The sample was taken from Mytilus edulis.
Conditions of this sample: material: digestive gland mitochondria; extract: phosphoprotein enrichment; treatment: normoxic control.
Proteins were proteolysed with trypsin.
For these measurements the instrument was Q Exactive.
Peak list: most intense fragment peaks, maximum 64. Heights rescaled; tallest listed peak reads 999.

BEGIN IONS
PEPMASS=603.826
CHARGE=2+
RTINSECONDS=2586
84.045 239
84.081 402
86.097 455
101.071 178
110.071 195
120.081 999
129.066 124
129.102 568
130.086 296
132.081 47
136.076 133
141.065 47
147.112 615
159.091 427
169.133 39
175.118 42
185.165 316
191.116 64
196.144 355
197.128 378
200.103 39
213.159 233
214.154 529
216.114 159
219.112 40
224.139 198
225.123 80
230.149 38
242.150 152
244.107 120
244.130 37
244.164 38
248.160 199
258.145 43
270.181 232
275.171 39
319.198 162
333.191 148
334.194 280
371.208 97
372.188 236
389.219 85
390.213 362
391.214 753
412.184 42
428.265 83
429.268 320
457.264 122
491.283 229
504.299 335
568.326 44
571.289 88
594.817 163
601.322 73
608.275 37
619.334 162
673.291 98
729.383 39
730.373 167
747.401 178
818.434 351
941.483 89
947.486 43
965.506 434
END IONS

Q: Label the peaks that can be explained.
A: imm Q-17 84.045; imm K-17 84.081; imm L/I 86.097; a1 101.071; imm F 120.081; y1-18 129.102; y1-17 130.086; y1 147.112; int. FA-28 191.116; int. AQ 200.103; a2 214.154; int. FA 219.112; b2-18 224.139; b2-17 225.123; y2-18 230.149; b2 242.150; int. TAA 244.130; y2 248.160; y3 319.198; b3-18 371.208; b3-17 372.188; b3 389.219; y5 491.283; b5-17 571.289; prec-18^2+ 594.817; y7-18 729.383; y7-17 730.373; y7 747.401; y8 818.434; b9-18 941.483; y9 965.506

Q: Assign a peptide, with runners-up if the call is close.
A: QLFAQQTAATK - very high